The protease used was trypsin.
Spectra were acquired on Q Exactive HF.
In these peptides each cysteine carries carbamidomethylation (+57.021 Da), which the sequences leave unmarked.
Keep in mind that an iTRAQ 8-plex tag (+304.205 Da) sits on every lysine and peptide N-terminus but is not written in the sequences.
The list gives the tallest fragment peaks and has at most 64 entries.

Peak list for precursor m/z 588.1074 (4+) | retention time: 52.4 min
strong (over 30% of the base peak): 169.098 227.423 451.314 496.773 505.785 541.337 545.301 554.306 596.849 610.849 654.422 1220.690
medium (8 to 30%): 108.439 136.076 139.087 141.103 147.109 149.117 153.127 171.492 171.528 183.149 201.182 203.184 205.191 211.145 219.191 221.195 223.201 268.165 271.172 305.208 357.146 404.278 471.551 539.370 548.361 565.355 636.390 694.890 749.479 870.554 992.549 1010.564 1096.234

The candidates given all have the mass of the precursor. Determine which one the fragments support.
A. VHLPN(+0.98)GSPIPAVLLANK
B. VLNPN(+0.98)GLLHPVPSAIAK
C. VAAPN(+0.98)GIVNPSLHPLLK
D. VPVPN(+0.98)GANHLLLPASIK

A - VHLPN(+0.98)GSPIPAVLLANK. Tally of matched b and y ions: 14 for A, 2 for B, 2 for C and 2 for D.

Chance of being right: 0.95
Annotation: int PA-CO 141.10; int PA 169.10; int LP-CO 183.15; int LP 211.15; int PAV 268.17; b2^2 271.17; b1 404.28; y1 451.31; b7-H2O^2 496.77; b7^2 505.79; b2 541.34; b8-H2O^2 545.30; b8^2 554.31; y2 565.36; b9^2 610.85; y3 636.39; b3 654.42; b11^2 694.89; y4 749.48; b7-H2O 992.55; b7 1010.56; b9 1220.69